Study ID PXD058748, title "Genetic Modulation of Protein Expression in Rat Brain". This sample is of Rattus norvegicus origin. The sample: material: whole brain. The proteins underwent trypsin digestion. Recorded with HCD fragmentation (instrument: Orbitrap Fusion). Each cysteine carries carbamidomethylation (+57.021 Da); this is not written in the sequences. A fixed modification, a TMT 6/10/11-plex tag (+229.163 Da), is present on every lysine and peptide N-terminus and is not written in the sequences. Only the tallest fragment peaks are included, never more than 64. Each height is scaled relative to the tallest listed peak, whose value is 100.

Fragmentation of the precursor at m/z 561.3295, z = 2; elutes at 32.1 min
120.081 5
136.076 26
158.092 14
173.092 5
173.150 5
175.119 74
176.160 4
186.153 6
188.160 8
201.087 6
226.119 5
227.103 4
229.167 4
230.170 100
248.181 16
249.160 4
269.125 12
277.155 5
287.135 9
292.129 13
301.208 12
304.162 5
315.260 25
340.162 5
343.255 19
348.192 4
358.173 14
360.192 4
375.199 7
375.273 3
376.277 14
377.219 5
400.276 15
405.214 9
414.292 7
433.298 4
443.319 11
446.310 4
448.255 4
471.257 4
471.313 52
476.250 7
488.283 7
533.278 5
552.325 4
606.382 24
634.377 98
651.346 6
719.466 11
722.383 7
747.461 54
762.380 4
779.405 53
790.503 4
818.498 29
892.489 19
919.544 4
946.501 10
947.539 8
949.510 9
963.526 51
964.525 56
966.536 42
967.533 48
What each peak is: 175.119: y1 +R | 304.162: y2 +E | 375.199: y3 +A | 488.283: y4 +L | 651.346: y5 +Y | 722.383: y6 +A | 779.405: y7 +G | 343.255: b1 +I | 400.276: b2 +G | 471.313: b3 +A | 634.377: b4 +Y | 747.461: b5 +L | 818.498: b6 +A | 947.539: b7 +E | 158.092: y1-NH3 | 287.135: y2-NH3 | 358.173: y3-NH3 | 471.257: y4-NH3 | 762.380: y7-NH3 | 315.260: a1 | 443.319: a3 | 606.382: a4 | 719.466: a5 | 790.503: a6 | 919.544: a7 | 552.325: parent-H2O 2+ | 173.092: internal AE-CO | 201.087: internal AE | 249.160: internal YL-CO | 277.155: internal YL | 292.129: internal GAY | 348.192: internal AYL | 405.214: internal GAYL | 136.076: imm. Y | 230.170: cleaved tag
Candidate: IGAYLAER
How sure: secure
Chemical formula: C48[13C]4H85N12[15N]O14 | Theoretical neutral mass: 1120.6443 Da | Precursor error: +0.1 ppm | Matched intensity: 66% | Bond coverage: 7 of 7 | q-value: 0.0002 | Organism: Rattus norvegicus | Neutral mass: 1120.644 Da | Residues whose order the peaks leave open: none